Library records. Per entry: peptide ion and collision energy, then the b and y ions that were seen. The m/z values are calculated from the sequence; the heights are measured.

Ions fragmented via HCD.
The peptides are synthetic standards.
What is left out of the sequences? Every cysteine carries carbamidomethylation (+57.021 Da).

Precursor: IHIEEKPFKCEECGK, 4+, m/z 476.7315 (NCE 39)
147.113	18	y1
204.134	19	y2
251.150	100	b2
364.165	33	y3
364.234	21	b3
385.504	7	y9^3+
391.644	2	y6^2+
424.237	2	b7^2+
455.691	13	y7^2+
493.208	14	y4
493.277	6	b4
497.771	1	b8^2+
529.226	11	y8^2+
577.752	26	y9^2+
597.612	4	y14^3+
622.250	13	y5
641.800	5	y10^2+
706.321	2	y11^2+
770.842	4	y12^2+
782.281	41	y6
910.376	21	y7
1057.444	12	y8
1154.497	13	y9

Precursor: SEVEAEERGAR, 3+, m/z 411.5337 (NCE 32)
175.119	9	y1
217.082	28	b2
230.143	9	y4^2+
294.664	20	y5^2+
303.178	6	y3
359.186	3	y6^2+
394.704	36	y7^2+
459.225	47	y8^2+
508.760	100	y9^2+
573.281	9	y10^2+
788.401	2	y7

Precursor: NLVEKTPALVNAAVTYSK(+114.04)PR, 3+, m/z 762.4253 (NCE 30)
175.119	5	y1
228.134	29	b2
272.172	16	y2
327.203	19	b3
382.706	2	y5^2+
427.243	3	b8^2+
433.230	4	y6^2+
456.245	6	b4
483.785	8	b9^2+
514.310	10	y3
533.319	16	b10^2+
584.340	2	b5
590.340	23	b11^2+
601.342	37	y4
625.859	45	b12^2+
661.377	9	b13^2+
685.388	10	b6
752.418	2	y13^2+
761.435	2	b15^2+
764.405	41	y5
853.478	18	b8
865.453	100	y6
964.521	51	y7
966.562	23	b9
980.037	3	y17^2+
1029.571	4	y18^2+
1035.558	34	y8
1065.630	13	b10
1106.595	12	y9
1179.673	2	b11
1220.638	15	y10
1321.747	3	b13

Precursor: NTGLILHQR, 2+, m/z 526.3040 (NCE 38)
175.119	100	y1
216.098	68	b2
273.119	31	b3
303.178	26	y2
386.203	17	b4
418.759	11	y7^2+
440.236	63	y3
553.320	97	y4
666.405	94	y5
779.489	26	y6
836.510	93	y7

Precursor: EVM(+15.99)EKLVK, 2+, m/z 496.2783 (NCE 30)
147.113	100	y1
229.118	20	b2
246.181	32	y2
359.265	21	y3
376.154	7	b3
382.223	38	y6^2+
431.757	27	y7^2+
487.360	18	y4
505.196	2	b4
616.403	31	y5
633.291	2	b5
746.375	15	b6
763.438	69	y6
845.444	15	b7

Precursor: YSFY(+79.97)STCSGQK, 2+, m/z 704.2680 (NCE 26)
147.113	6	y1
251.103	18	b2
275.171	2	y2
332.193	6	y3
398.171	3	b3
419.225	10	y4
579.220	100	y9^2+
622.736	34	y10^2+
641.201	12	b4
680.303	15	y6
728.233	1	b5
767.335	47	y7
1010.365	47	y8
1157.433	33	y9
1244.465	15	y10